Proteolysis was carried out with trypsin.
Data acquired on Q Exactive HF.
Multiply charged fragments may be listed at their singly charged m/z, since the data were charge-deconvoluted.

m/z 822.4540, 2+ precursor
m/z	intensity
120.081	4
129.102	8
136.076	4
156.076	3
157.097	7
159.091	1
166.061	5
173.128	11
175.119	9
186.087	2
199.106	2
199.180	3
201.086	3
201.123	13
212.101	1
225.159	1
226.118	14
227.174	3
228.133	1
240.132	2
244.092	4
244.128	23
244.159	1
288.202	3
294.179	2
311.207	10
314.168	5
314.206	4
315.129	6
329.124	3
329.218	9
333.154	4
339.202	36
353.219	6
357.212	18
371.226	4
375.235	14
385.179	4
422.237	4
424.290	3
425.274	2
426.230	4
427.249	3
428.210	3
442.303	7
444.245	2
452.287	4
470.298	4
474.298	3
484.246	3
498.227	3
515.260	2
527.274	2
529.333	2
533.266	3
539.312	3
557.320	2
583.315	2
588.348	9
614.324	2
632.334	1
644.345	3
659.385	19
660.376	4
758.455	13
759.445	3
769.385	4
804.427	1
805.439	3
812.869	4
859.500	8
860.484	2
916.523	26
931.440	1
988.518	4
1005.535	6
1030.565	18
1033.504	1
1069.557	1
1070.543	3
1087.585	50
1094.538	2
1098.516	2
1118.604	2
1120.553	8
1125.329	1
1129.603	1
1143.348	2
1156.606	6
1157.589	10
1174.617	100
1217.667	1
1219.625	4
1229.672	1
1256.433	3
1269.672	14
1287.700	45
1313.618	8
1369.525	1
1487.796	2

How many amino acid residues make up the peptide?
A total of 17 residues.

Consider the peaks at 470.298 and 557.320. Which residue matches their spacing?
A difference of 87.022 is observed; it matches serine (S), residue mass 87.032.

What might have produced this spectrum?
  GVSILSGNGTVANVSLR (prob. 99%)

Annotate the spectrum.
129.102 = a2; 157.097 = b2; 173.128 = internal SI-28; 175.119 = y1; 186.087 = internal AN; 199.180 = internal IL-28; 201.123 = internal SI; 226.118 = b3-18; 227.174 = internal IL; 244.128 = b3; 288.202 = y2; 314.206 = internal SIL; 329.218 = a4; 339.202 = b4-18; 357.212 = b4; 371.226 = internal ILSG; 375.235 = y3; 442.303 = a5; 452.287 = b5-18; 470.298 = b5; 474.298 = y4; 529.333 = a6; 539.312 = b6-18; 557.320 = b6; 588.348 = y5; 644.345 = y13^2+; 659.385 = y6; 758.455 = y7; 859.500 = y8; 916.523 = y9; 1030.565 = y10; 1069.557 = y11-18; 1070.543 = y11-17; 1087.585 = y11; 1156.606 = y12-18; 1157.589 = y12-17; 1174.617 = y12; 1269.672 = b14; 1287.700 = y13; 1487.796 = y15

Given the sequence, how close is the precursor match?
Theoretical m/z 822.4574; mass error -4.1 ppm.